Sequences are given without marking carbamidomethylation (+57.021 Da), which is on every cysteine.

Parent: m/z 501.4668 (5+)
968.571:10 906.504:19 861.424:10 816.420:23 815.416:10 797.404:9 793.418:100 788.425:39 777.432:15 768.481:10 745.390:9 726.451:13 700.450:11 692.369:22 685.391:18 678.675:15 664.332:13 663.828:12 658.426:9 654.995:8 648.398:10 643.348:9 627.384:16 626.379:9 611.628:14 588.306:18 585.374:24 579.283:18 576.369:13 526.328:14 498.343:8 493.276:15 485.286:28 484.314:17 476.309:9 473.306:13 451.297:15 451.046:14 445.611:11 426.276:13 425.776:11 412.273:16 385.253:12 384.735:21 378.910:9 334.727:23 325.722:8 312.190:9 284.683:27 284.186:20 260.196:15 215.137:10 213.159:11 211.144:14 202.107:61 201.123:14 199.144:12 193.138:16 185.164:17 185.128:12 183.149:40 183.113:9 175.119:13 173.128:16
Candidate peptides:
- VTAVVALQEGHSLSHGDLKEWAR	0.60
Neutral mass: 2502.298 Da
Matched peaks: 173.13: a2, 175.12: y1, 183.11: b2-H2O, 201.12: b2, 588.31: b12-NH3++, 655.00: y17+++, 678.68: y18+++, 861.42: y15++

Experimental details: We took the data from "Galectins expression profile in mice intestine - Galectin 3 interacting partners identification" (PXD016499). Sample: Mus musculus. Sample conditions: strain: C57BL/6; material: jejunum enterocytes. The digest was prepared with trypsin. Fragmentation: HCD.